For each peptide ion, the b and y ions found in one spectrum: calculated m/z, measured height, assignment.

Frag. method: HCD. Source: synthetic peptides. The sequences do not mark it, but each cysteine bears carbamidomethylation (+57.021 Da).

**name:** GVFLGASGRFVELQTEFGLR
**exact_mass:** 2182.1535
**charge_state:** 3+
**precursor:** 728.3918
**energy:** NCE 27
#	Product m/z	rel. int.	assignment
1	157.0972	4	b2
2	175.1190	2	y1
3	304.1656	32	b3
4	345.2245	2	y3
5	417.2496	5	b4
6	474.2711	2	b5
7	482.2665	1	y8 2+
8	492.2929	6	y4
9	545.3082	2	b6
10	546.3035	1	b11 2+
11	610.8248	4	b12 2+
12	621.3355	7	y5
13	632.3402	2	b7
14	667.3668	1	b13 2+
15	722.3832	16	y6
16	776.4175	8	y13 2+
17	781.9199	2	b15 2+
18	819.9335	13	y14 2+
19	845.4628	2	b9
20	846.4412	2	b16 2+
21	850.4418	8	y7
22	855.4521	13	y15 2+
23	883.9628	100	y16 2+
24	940.5049	24	y17 2+
25	963.5258	4	y8
26	992.5312	2	b10
27	1014.0391	10	y18 2+
28	1091.5996	2	b11
29	1092.5684	4	y9
30	1220.6422	4	b12
31	1333.7263	2	b13

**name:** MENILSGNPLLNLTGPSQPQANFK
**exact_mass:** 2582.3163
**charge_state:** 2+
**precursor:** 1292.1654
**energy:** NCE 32
#	Product m/z	rel. int.	assignment
1	147.1128	3	y1
2	261.0904	11	b2
3	294.1812	8	y2
4	375.1333	44	b3
5	408.2242	12	y3
6	479.2613	13	y4
7	488.2173	26	b4
8	601.3014	8	b5
9	688.3334	6	b6
10	704.3726	100	y6
11	745.3549	4	b7
12	832.4312	4	y7
13	859.3978	10	b8
14	919.4632	3	y8
15	956.4506	2	b9
16	1016.5160	33	y9
17	1069.5347	5	b10
18	1073.5375	45	y10
19	1174.5851	32	y11
20	1182.6188	4	b11
21	1287.6692	16	y12
22	1401.7122	24	y13
23	1409.7457	3	b13
24	1514.7961	11	y14
25	1627.8802	2	y15
26	1724.9330	21	y16
27	1895.9974	4	y18
28	1983.0294	4	y19

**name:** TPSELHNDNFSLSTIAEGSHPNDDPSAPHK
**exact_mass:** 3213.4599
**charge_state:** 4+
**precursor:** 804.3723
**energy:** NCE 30
#	Product m/z	rel. int.	assignment
1	147.1128	8	y1
2	199.1077	13	b2
3	286.1397	5	b3
4	381.2245	47	y3
5	447.7012	9	b8 2+
6	452.2616	6	y4
7	490.7253	8	y9 2+
8	504.7227	32	b9 2+
9	520.2342	4	y15 3+
10	539.2516	10	y10 2+
11	578.2569	32	b10 2+
12	607.7811	16	y11 2+
13	621.7729	29	b11 2+
14	636.3464	96	y6
15	651.2971	6	y12 2+
16	665.3253	8	b6
17	678.3149	12	b12 2+
18	679.8078	24	y13 2+
19	713.3310	9	b20 3+
20	721.8309	4	b13 2+
21	744.3291	27	y14 2+
22	751.3734	13	y7
23	779.3682	7	b7
24	779.8477	100	y15 2+
25	836.3897	39	y16 2+
26	886.9136	30	y17 2+
27	930.4296	65	y18 2+
28	980.4432	5	y9
29	986.9716	22	y19 2+
30	1008.4381	17	b9
31	1030.4875	23	y20 2+
32	1077.4960	46	y10
33	1155.5065	10	b10
34	1242.5386	10	b11
35	1355.6227	6	b12
36	1358.6084	6	y13

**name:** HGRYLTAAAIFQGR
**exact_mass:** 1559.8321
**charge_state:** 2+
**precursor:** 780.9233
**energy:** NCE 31
#	Product m/z	rel. int.	assignment
1	175.1190	82	y1
2	195.0876	33	b2
3	232.1404	19	y2
4	351.1888	64	b3
5	435.7327	20	b8 2+
6	471.2512	63	b9 2+
7	507.2674	29	y4
8	527.7933	39	b10 2+
9	627.3362	14	b5
10	665.3568	28	b12 2+
11	683.8831	36	y12 2+
12	691.3886	22	y6
13	712.3939	49	y13 2+
14	762.4257	29	y7
15	833.4628	37	y8
16	934.5105	60	y9
17	941.4952	43	b9
18	1047.5946	50	y10
19	1054.5792	40	b10
20	1201.6477	37	b11
21	1210.6578	100	y11
22	1386.7277	30	b13

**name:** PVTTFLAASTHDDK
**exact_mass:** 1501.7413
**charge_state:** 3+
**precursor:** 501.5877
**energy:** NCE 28
#	Product m/z	rel. int.	assignment
1	147.1128	20	y1
2	197.1284	58	b2
3	257.6164	3	y4 2+
4	262.1397	46	y2
5	298.1761	20	b3
6	308.1403	6	y5 2+
7	351.6563	22	y6 2+
8	377.1667	11	y3
9	387.1748	31	y7 2+
10	399.2238	14	b4
11	422.6934	33	y8 2+
12	479.2354	14	y9 2+
13	514.2256	21	y4
14	546.2922	55	b5
15	552.7697	22	y10 2+
16	563.7982	3	b11 2+
17	603.2935	24	y11 2+
18	615.2733	24	y5
19	621.3117	22	b12 2+
20	653.8173	100	y12 2+
21	659.3763	37	b6
22	678.8251	6	b13 2+
23	702.3053	70	y6
24	730.4134	19	b7
25	773.3424	72	y7
26	844.3795	80	y8
27	957.4636	19	y9
28	1104.5320	11	y10

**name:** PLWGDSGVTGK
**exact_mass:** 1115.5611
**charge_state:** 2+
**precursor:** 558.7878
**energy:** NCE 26
#	Product m/z	rel. int.	assignment
1	147.1128	8	y1
2	204.1343	8	y2
3	211.1441	74	b2
4	305.1819	12	y3
5	397.2234	15	b3
6	404.2504	1	y4
7	453.7194	8	y9 2+
8	461.2718	1	y5
9	510.2614	7	y10 2+
10	548.3038	11	y6
11	569.2719	6	b5
12	663.3308	9	y7
13	720.3522	41	y8
14	812.3937	3	b8
15	906.4316	100	y9
16	913.4414	2	b9
17	1019.5156	12	y10

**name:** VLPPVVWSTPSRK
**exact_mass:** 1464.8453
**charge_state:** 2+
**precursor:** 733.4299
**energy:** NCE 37
#	Product m/z	rel. int.	assignment
1	147.1128	8	y1
2	213.1598	10	b2
3	431.2325	4	y7 2+
4	480.7667	7	y8 2+
5	487.2987	10	y4
6	578.8273	19	y10 2+
7	588.3464	11	y5
8	627.3537	100	y11 2+
9	675.3784	35	y6
10	861.4577	58	y7
11	960.5261	42	y8
12	1059.5946	17	y9
13	1156.6473	42	y10
14	1253.7001	21	y11

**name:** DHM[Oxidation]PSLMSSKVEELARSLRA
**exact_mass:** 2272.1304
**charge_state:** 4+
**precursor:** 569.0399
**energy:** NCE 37
#	Product m/z	rel. int.	assignment
1	253.0931	75	b2
2	292.6103	4	b5 2+
3	393.7509	11	y7 2+
4	400.1285	31	b3
5	424.5858	3	y11 3+
6	446.2722	5	y4
7	453.5965	5	y12 3+
8	458.2722	11	y8 2+
9	482.6072	9	y13 3+
10	522.7935	29	y9 2+
11	526.2874	9	y14 3+
12	563.9821	5	y15 3+
13	572.3276	71	y10 2+
14	584.2133	6	b5
15	592.9927	5	y16 3+
16	615.2863	6	b11 2+
17	625.3436	31	y17 3+
18	636.3751	26	y11 2+
19	679.8912	40	y12 2+
20	697.2974	10	b6
21	723.4072	100	y13 2+
22	788.9274	45	y14 2+
23	845.4694	21	y15 2+
24	888.9855	27	y16 2+
25	937.5118	3	y17 2+

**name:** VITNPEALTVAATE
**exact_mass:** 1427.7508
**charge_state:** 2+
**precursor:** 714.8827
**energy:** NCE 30
#	Product m/z	rel. int.	assignment
1	148.0604	46	y1
2	213.1598	41	b2
3	249.1081	100	y2
4	314.2074	7	b3
5	320.1452	8	y3
6	391.1823	7	y4
7	428.2504	7	b4
8	490.2508	2	y5
9	591.2985	6	y6
10	654.3457	2	b6
11	725.3828	11	b7
12	838.4669	9	b8
13	939.5146	16	b9
14	1038.5830	4	b10
15	1109.6201	5	b11

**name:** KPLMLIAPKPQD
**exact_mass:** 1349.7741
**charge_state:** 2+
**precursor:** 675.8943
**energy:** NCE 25
#	Product m/z	rel. int.	assignment
1	226.1550	26	b2
2	262.1034	4	y2
3	339.2391	16	b3
4	359.1561	100	y3
5	470.2795	18	b4
6	487.2511	4	y4
7	545.3463	7	b10 2+
8	583.3636	28	b5
9	584.3038	42	y5
10	609.3755	17	b11 2+
11	611.8469	17	y11 2+
12	655.3409	41	y6
13	696.4477	43	b6
14	767.4848	50	b7
15	768.4250	30	y7
16	864.5375	3	b8
17	881.5091	21	y8
18	992.6325	34	b9
19	1012.5496	17	y9
20	1125.6337	14	y10
21	1222.6864	15	y11

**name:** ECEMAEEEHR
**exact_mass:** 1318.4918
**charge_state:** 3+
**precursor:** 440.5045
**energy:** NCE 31
#	Product m/z	rel. int.	assignment
1	156.5926	6	y2 2+
2	175.1190	87	y1
3	285.6352	5	y4 2+
4	290.0805	16	b2
5	312.1779	63	y2
6	350.1565	17	y5 2+
7	385.6750	59	y6 2+
8	419.1231	4	b3
9	441.2205	98	y3
10	451.1953	34	y7 2+
11	515.7166	11	y8 2+
12	570.2631	100	y4
13	699.3057	68	y5
14	770.3428	93	y6
15	901.3832	15	y7

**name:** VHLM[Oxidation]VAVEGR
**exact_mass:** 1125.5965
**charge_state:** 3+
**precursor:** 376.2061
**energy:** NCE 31
#	Product m/z	rel. int.	assignment
1	175.1190	28	y1
2	230.6293	1	y4 2+
3	232.1404	58	y2
4	237.1346	27	b2
5	249.1307	11	b4 2+
6	298.6649	1	b5 2+
7	334.1834	2	b6 2+
8	350.2187	48	b3
9	361.1830	59	y3
10	460.2514	100	y4
11	497.2541	76	b4
12	514.2713	1	y9 2+
13	531.2885	25	y5
14	596.3225	32	b5
15	630.3569	3	y6
16	667.3596	6	b6

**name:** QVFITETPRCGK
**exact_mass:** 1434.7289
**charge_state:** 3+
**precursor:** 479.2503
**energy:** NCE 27
#	Product m/z	rel. int.	assignment
1	147.1128	7	y1
2	228.1343	6	b2
3	309.1630	3	y5 2+
4	359.6869	12	y6 2+
5	364.1649	1	y3
6	424.2082	8	y7 2+
7	474.7320	100	y8 2+
8	531.2740	39	y9 2+
9	604.8082	55	y10 2+
10	645.3190	4	b11 2+
11	654.3425	5	y11 2+
12	718.3665	13	y6
13	718.3770	13	b6
14	847.4091	7	y7
15	948.4567	17	y8

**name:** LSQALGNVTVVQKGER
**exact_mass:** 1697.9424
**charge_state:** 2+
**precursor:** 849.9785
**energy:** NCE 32
#	Product m/z	rel. int.	assignment
1	175.1190	6	y1
2	201.1234	3	b2
3	304.1616	2	y2
4	329.1819	15	b3
5	361.1830	13	y3
6	400.2191	33	b4
7	489.2780	8	y4
8	513.3031	6	b5
9	565.3198	1	y10 2+
10	570.3246	3	b6
11	593.8306	7	y11 2+
12	617.3365	14	y5
13	650.3726	9	y12 2+
14	684.3675	2	b7
15	685.8912	10	y13 2+
16	716.4050	20	y6
17	749.9205	8	y14 2+
18	783.4359	7	b8
19	793.4365	12	y15 2+
20	815.4734	13	y7
21	916.5211	53	y8
22	1015.5895	21	y9
23	1129.6324	24	y10
24	1186.6538	100	y11
25	1299.7379	34	y12
26	1370.7750	19	y13